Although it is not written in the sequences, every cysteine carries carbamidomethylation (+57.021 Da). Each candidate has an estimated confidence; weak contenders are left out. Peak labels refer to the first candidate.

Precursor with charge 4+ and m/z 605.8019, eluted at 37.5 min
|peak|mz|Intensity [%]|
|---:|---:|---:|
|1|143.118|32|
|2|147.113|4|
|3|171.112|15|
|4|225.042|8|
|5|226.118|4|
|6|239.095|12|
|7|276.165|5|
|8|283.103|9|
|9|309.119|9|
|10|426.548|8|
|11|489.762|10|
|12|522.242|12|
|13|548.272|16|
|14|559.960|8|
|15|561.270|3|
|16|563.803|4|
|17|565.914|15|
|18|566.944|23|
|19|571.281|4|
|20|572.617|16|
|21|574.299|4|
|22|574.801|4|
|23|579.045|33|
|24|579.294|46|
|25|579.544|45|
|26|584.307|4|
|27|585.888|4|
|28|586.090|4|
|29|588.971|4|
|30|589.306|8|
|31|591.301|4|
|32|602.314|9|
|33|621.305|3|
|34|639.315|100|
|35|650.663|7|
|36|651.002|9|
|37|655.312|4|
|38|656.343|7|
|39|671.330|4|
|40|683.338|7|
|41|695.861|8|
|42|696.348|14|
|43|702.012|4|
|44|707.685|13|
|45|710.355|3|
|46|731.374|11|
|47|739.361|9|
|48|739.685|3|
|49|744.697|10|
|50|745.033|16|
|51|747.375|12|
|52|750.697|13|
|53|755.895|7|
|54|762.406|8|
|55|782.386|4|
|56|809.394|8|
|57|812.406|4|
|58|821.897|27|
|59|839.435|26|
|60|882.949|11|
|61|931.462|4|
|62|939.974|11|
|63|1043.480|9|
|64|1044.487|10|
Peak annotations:
y1: 147.113
y16(2+): 839.435
y16(3+): 559.960
y17(2+): 882.949
y17(3+): 588.971
y18(2+): 939.974
y19(3+): 650.663
y21(3+): 707.685
y22(3+): 750.697
b2: 171.112
a2: 143.118
y19(3+)+i: 651.002
ID: GLEGNANSPAHLRGPEQTSGQTAK, 0.90
Modifications: none
Calculated monoisotopic mass: 2419.1840 Da
Precursor mass error: -2.3 ppm
Bond coverage: 7 of 23
Order not shown by the fragments: G1-L2, G4-N5, P9-A23

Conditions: The biological source of the sample is Homo sapiens. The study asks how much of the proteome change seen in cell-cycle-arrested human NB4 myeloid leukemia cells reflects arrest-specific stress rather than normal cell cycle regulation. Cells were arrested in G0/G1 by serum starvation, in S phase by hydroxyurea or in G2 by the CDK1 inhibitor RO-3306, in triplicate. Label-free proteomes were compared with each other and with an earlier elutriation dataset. Conditions of this sample: strain: NB4; material: cells; medium: RPMI-1640; method: label-free nanoLC-MS/MS, Q Exactive, Top10 HCD. Enzymatic digestion was performed using trypsin. Fragmentation used: HCD.